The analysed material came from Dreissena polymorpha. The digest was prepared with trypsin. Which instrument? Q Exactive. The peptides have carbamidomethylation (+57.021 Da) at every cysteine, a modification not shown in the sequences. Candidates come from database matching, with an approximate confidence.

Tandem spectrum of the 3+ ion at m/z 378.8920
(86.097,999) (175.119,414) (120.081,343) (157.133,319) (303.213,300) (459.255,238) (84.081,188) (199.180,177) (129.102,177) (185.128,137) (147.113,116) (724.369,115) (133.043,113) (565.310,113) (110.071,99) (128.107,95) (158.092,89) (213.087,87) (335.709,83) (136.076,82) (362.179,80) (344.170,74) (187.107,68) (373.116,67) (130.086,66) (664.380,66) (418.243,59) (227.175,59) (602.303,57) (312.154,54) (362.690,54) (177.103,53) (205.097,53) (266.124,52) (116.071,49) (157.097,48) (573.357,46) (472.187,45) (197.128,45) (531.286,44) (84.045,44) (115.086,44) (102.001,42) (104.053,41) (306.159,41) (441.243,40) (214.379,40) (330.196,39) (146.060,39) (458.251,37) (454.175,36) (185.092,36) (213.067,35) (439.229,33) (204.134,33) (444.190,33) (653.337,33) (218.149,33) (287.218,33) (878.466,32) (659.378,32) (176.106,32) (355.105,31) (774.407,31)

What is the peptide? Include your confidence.
ALLIAGHPGTGK (0.99)

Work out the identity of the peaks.
imm K-17 (84.081); imm L/I (86.097); imm H (110.071); y1-18 (129.102); y1-17 (130.086); y1 (147.113); a2 (157.133); b2 (185.128); y2-17 (187.107); y2 (204.134); int AGH (266.124); y8^2 (362.690); y5-18 (441.243); y5 (459.255); y7 (653.337); y8 (724.369)
Looks chimeric with: CPDVVFDKR [z=3] - y1 (175.119); y2 (303.213); b3 (373.116); y3 (418.243); b4 (472.187); y4 (565.310); y5 (664.380); y7 (878.466)